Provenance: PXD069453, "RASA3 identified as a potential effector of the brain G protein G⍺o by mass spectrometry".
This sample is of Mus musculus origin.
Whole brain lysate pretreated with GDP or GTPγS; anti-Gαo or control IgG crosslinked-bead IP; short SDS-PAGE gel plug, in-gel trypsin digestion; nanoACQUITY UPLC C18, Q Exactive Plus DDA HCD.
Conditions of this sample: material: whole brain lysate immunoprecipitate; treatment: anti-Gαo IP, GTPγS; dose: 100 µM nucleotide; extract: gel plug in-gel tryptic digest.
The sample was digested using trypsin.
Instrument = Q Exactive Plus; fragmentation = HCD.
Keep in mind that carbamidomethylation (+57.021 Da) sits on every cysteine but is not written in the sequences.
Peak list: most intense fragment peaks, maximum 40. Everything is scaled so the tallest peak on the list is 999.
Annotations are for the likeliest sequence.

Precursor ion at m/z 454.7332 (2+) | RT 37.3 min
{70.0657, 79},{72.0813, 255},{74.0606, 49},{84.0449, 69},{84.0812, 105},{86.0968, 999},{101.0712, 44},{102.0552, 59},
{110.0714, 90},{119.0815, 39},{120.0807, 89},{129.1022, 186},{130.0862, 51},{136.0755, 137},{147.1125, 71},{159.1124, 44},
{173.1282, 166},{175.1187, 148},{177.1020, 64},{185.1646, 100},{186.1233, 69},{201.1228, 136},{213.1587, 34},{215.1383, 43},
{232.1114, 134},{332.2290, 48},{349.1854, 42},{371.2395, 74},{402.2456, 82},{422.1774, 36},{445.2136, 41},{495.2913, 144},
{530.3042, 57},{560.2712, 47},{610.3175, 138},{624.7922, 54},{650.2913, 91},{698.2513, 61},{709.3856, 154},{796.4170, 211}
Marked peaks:
m/z 175.1187: y1
m/z 402.2456: y4
m/z 530.3042: y5
m/z 72.0813: imm(V)
m/z 84.0449: imm(Q-NH3)
m/z 101.0712: imm(Q)
m/z 120.0807: imm(F)
Top candidate: SGSFQGAVR
Match confidence: 90%
Modifications: none; Molecular formula: C38H61N13O13; Theoretical neutral mass: 907.4512 Da; Mass error: +0.7 ppm; Share of listed intensity explained: 16%; Cleavages seen: 3 of 8; Species: Mus musculus; Observed mass: 907.452 Da; Stretches of unproven order: S1-F4, G6-V8
Further peaks fit a co-eluting peptide: LSVDYGKK (2+, m/z 455.26): y1 147.1125, b2 201.1228, y3 332.2290, y4 495.2913, y5 610.3175, y6 709.3856, y7 796.4170